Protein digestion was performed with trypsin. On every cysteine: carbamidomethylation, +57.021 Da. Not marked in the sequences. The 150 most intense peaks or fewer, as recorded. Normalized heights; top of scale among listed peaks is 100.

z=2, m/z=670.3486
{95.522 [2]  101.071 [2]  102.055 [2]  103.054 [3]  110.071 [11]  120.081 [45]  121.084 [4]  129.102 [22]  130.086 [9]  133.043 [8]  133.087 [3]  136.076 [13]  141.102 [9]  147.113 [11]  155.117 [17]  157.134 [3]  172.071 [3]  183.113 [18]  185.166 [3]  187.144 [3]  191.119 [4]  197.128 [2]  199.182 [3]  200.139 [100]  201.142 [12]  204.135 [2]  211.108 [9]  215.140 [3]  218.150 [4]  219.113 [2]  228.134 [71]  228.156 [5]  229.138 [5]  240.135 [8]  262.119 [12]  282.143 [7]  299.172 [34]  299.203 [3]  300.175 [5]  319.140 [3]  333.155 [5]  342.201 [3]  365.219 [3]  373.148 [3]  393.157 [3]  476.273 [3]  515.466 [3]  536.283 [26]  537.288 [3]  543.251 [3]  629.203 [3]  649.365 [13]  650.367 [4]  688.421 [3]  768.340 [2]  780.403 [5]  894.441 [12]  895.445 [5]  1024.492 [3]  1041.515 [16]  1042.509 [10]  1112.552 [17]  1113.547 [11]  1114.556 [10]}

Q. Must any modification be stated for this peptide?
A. None.

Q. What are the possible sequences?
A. NLAFNMLGNFAK
Confidence: 0.99

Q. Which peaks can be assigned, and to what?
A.
147.113,y1
218.150,y2
365.219,y3
536.283,y5
649.365,y6
780.403,y7
1041.515,y9
1112.552,y10
228.134,b2
299.172,b3
129.102,y1-H2O
130.086,y1-NH3
1024.492,y9-NH3
211.108,b2-NH3
282.143,b3-NH3
543.251,b5-NH3
200.139,a2
172.071,internal-GN
191.119,internal-AF-CO
219.113,internal-AF
262.119,internal-FN
319.140,internal-GNF
333.155,internal-AFN
393.157,internal-FNM
120.081,imm. F
121.084,imm. F iso1
201.142,a2 iso1
229.138,b2 iso1
300.175,b3 iso1
537.288,y5 iso1
650.367,y6 iso1
1113.547,y10 iso1
1114.556,y10 iso2